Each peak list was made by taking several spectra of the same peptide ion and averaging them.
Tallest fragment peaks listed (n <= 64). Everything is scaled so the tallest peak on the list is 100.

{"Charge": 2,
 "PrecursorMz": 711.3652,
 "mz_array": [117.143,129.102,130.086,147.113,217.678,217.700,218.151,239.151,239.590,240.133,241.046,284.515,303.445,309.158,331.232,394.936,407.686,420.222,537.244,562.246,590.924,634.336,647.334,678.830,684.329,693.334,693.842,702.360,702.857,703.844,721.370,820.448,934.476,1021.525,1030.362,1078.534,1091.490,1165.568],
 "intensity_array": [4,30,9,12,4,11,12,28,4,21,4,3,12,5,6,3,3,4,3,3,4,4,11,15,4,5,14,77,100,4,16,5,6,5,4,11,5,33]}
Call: QKSGSNVSSSELAK (very high)
PTMs: none
Elemental formula: C57H100N18O24
Backbone bonds with an ion: 11 of 13
Order taken from the database: S9-E11
Interpreted peaks: 147.113 y1 +K, 218.151 y2 +A, 331.232 y3 +L, 634.336 y6 +SSE, 721.370 y7 +S, 820.448 y8 +V, 934.476 y9 +N, 1021.525 y10 +S, 1078.534 y11 +G, 1165.568 y12 +S, 647.334 y13++ +K, 1091.490 b11, 129.102 y1-H2O, 130.086 y1-NH3, 239.151 b2-H2O, 240.133 b2-NH3, 684.329 b7-NH3, 537.244 b11-H2O++, 702.360 precursor-H2O++, 702.857 precursor-NH3++

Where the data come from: Organism: Escherichia coli. For these spectra the fragmentation method was HCD.